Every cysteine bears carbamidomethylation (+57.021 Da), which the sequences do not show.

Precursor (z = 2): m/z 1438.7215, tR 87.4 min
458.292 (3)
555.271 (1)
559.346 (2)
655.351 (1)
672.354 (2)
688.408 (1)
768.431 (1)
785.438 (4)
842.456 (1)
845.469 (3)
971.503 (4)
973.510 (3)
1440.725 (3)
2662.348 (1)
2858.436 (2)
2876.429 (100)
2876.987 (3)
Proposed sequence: DVSLTGVLGEPDISYDEIQGTQTPTLK
Match probability: 0.90
Not ruled out: none close
Elemental formula: C125H202N30O47; Calculated mass: 2875.4339 Da; Mass error: -1.9 ppm; Backbone bonds with an ion: 8 of 26; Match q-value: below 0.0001; Protein match: Inter-alpha-trypsin inhibitor heavy chain H3-like isoform X1 (LOC113110941, A0A6P6QC87); Residues: 845-871; Neutral mass: 2875.428 Da
Explained peaks: 2876.429 is precursor, 785.438 is b8, 971.503 is b10, 458.292 is y4, 845.469 is y8, 672.354 is b7, 559.346 is y5, 2662.348 is y25, 555.271 is b6-H2O, 842.456 is b9

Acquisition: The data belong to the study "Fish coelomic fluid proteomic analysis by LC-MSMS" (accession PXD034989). Protease used: trypsin. Which instrument? timsTOF Pro.